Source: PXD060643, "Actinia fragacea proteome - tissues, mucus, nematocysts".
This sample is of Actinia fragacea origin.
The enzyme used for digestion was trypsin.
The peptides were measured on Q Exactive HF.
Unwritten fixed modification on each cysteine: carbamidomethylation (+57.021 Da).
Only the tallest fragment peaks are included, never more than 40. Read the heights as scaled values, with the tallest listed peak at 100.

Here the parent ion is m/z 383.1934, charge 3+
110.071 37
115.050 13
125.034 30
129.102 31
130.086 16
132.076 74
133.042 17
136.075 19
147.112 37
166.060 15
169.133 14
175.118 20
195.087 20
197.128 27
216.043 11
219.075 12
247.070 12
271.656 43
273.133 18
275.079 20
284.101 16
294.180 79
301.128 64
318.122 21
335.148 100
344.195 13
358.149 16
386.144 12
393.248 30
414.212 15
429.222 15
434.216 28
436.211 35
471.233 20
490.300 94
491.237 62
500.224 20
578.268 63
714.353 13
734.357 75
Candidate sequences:
1. IYHGVSGVCR (99%)
Chemical formula: C49H78N16O14S; Monoisotopic mass: 1146.5604 Da; Precursor mass error: -1.8 ppm; Share of listed intensity explained: 42%; Bond coverage: 8 of 9; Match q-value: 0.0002; Observed mass: 1146.558 Da
Annotation:
mz,ion
335.15,y2
734.36,y7
578.27,y5
491.24,y4
110.07,imm H
436.21,y8(2+)
434.22,y3
318.12,y2-NH3
175.12,y1
471.23,b4
136.08,imm Y
133.04,imm C(cam)
358.15,internal YHG
414.21,b3
714.35,b7